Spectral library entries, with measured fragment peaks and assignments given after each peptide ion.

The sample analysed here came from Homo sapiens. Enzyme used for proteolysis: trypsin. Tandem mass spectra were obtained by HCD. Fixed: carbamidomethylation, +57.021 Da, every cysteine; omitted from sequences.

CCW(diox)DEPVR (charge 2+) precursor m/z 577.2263
110.072 : 43
120.081 : 3
129.103 : 6
133.043 : 10 a1
139.050 : 3
147.113 : 7
174.055 : 4
175.119 : 13 y1
178.065 : 15
200.140 : 4
209.140 : 4
223.155 : 10
228.135 : 12
237.135 : 11
251.151 : 11
260.196 : 4
318.112 : 13
321.069 : 6 b2
327.203 : 15
331.235 : 5
350.218 : 10
365.193 : 4
371.241 : 20 y3
378.214 : 8
419.241 : 7
436.267 : 17
447.234 : 5
452.225 : 4
464.262 : 100
478.277 : 6
500.283 : 11 y4
532.326 : 4
549.352 : 18
560.323 : 3
565.311 : 4
568.207 : 5
615.311 : 12 y5
816.352 : 5 y6-NH3
833.380 : 14 y6
993.410 : 8 y7
Confidence in the match: 0.90

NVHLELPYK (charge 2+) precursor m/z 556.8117
102.056 : 11 immonium E
110.072 : 24 immonium H
120.081 : 100
129.103 : 30 y1-H2O
130.087 : 18 y1-NH3
136.076 : 43 immonium Y
147.113 : 35 y1
175.120 : 17
186.124 : 21 a2
199.108 : 20
201.124 : 9
203.625 : 14
210.024 : 11
215.139 : 10
217.098 : 31
227.103 : 25
233.164 : 12
245.094 : 16
260.197 : 9
261.159 : 9
262.118 : 29
272.171 : 12
279.097 : 12
296.123 : 15
343.124 : 9
407.227 : 15 y3
443.176 : 22
450.253 : 26 y7++
578.250 : 9
587.320 : 27
606.239 : 9
649.345 : 11 y5
688.363 : 45
694.837 : 11
703.843 : 33
743.437 : 11
762.444 : 13 y6
801.451 : 13
899.498 : 14 y7
964.518 : 13
Confidence in the match: 0.99

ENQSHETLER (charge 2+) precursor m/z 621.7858
101.072 : 16 immonium Q
102.056 : 11 a1
110.072 : 13 immonium H
129.103 : 23
147.113 : 20
159.077 : 9
171.077 : 9
175.119 : 34 y1
187.072 : 10
226.082 : 14 b2-H2O
228.098 : 11
244.166 : 10
245.169 : 10
248.161 : 17
299.171 : 14
301.187 : 34
302.135 : 10
303.138 : 10
319.199 : 11
356.155 : 9
389.132 : 12
392.701 : 13 y6++
414.162 : 12
419.270 : 22
491.242 : 13 y8-H2O++
491.735 : 19 y8-NH3++
500.248 : 9 y8++
518.295 : 20 y4
557.270 : 14 y9++
562.753 : 15
568.247 : 9
603.284 : 51
603.778 : 11
604.273 : 39
612.785 : 100 precursor-H2O++
647.337 : 28 y5
784.396 : 34 y6
795.401 : 13
871.429 : 40 y7
999.486 : 11 y8
Confidence in the match: 0.90

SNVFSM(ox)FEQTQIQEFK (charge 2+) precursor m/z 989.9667
120.081 : 12 immonium F
129.103 : 7 y1-H2O
130.086 : 6 y1-NH3
147.113 : 14 y1
185.055 : 5 b2-NH3
202.083 : 100 b2
203.532 : 8
235.076 : 6 int(SM(ox))
273.156 : 12 a3
294.181 : 26 y2
301.151 : 74 b3
382.143 : 9 int(FSM(ox))
403.196 : 6
405.218 : 11 y3-H2O
420.224 : 5 a4
423.223 : 14 y3
448.221 : 7 b4
517.208 : 6
533.273 : 9 y4-H2O
534.257 : 14 y4-NH3
551.283 : 30 y4
664.374 : 18 y5
682.291 : 6 b6
792.427 : 9 y6
893.480 : 21 y7
981.438 : 5
996.981 : 9
1004.498 : 8 y8-NH3
1021.536 : 20 y8
1054.028 : 5
1127.536 : 5
1150.577 : 25 y9
1297.649 : 30 y10
1380.671 : 6
1381.674 : 7
1444.670 : 8 y11
1467.706 : 14 y12-CH4SO
1531.721 : 28 y12
1614.771 : 7
1678.773 : 12 y13
Confidence in the match: 0.99

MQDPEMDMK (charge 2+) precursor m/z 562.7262
101.072 : 26 immonium Q
102.055 : 16 immonium E
104.054 : 100 immonium M
105.066 : 12
110.072 : 58
120.081 : 35
129.103 : 58 y1-H2O
130.087 : 26 y1-NH3
136.076 : 79
143.118 : 14
147.113 : 59 y1
149.075 : 36
161.092 : 16
171.076 : 13
175.119 : 46
187.145 : 22
189.088 : 23
201.124 : 18
215.139 : 22
216.098 : 22
243.080 : 17 b2-NH3
244.093 : 20
249.160 : 34
260.107 : 22 b2
278.153 : 29 y2
360.196 : 14
375.132 : 15 b3
473.171 : 22 int(DPEM)
524.222 : 17 y4
662.367 : 31
718.371 : 17
719.393 : 40
720.396 : 68
750.316 : 95 y6
790.240 : 15
847.389 : 30
865.341 : 45 y7
877.456 : 13
935.478 : 14
976.378 : 20 y8-NH3
Confidence in the match: 0.99